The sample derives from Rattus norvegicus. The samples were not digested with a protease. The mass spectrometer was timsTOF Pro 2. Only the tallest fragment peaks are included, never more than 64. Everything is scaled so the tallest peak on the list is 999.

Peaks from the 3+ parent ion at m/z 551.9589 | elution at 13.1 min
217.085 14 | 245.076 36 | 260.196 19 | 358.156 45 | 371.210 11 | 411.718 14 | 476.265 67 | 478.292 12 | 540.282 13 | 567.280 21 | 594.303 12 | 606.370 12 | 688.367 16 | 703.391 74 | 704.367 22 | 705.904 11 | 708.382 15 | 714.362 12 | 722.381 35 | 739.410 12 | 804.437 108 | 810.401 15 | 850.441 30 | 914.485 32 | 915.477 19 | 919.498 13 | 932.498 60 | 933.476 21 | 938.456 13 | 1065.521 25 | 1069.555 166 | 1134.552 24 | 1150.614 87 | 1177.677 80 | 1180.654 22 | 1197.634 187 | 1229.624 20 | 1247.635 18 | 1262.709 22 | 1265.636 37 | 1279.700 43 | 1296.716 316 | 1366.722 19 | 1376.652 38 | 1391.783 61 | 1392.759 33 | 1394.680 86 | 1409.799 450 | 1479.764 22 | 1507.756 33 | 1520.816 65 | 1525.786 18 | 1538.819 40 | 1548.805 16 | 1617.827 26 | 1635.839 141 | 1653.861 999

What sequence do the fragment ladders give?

Given a precursor m/z of 551.9589 and a charge of 3+, the neutral mass equals 1652.855 Da.

With water plus a proton (19.018) as the starting point, the y ladder from the C-terminus reads:
y2 260.196: +241.178 = possibly K + L/I
y4 476.265: +216.069 = possibly D + T, or E + S
y6 703.391: +227.126 = possibly A + R, or L/I + N, or Q + V
y7 804.437: +101.046 = T
y8 932.498: +128.061 = Q
y9 1069.555: +137.057 = H
y10 1197.634: +128.079 = K
y11 1296.716: +99.082 = V
y12 1409.799: +113.083 = L/I
How far from the last y ion to MH+? 244.06 = possibly D + E

With a proton (1.007) as the starting point, the b ladder from the N-terminus reads:
b2 245.076: +244.069 = possibly D + E, or M(+15.99) + P
b3 358.156: +113.080 = L/I
b? 722.381: +364.225 = a gap, left open
b? 850.441: +128.060 = Q
b? 1065.521: +215.080 = possibly N + T, or Q + S
b? 1265.636: +200.115 = possibly L/I + S, or T + V
b? 1394.680: +129.044 = E
b? 1507.756: +113.076 = L/I
Going from the last b ion to the whole peptide (MH+ minus water): 128.10 = K

The complement of y 703.391 lies 114.04 from b 1065.521: N
The complement of y 476.265 lies 113.08 from b 1065.521: L/I
The complement of y 476.265 lies 87.03 from b 1265.636: S

Putting the steps together: <gap 244.069>LVKHQTNLSELK. This is not a full sequence. Any L could be I.

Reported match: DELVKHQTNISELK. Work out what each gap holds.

244.069: DE, 244.070 by calculation
Calculated mass 1652.873 Da; observed 1652.855 Da.

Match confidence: 0.99
Ions assigned: {"precursor": 1653.861, "y12": 1409.799, "y11": 1296.716, "y10": 1197.634, "y9": 1069.555, "y7": 804.437, "b12": 1394.680, "y6": 703.391, "y4": 476.265, "y13-H2O": 1520.816, "y12-H2O": 1391.783, "y8": 932.498, "b3": 358.156, "y11-NH3": 1279.700, "y13": 1538.819, "b12-H2O": 1376.652, "b11": 1265.636, "b2": 245.076, "b6": 722.381, "y12-NH3": 1392.759, "b13": 1507.756, "y8-H2O": 914.485, "b7": 850.441, "b9": 1065.521, "b6-H2O": 704.367, "a13": 1479.764, "b8-H2O": 933.476, "y2": 260.196, "y8-NH3": 915.477, "b11-H2O": 1247.635, "a2": 217.085}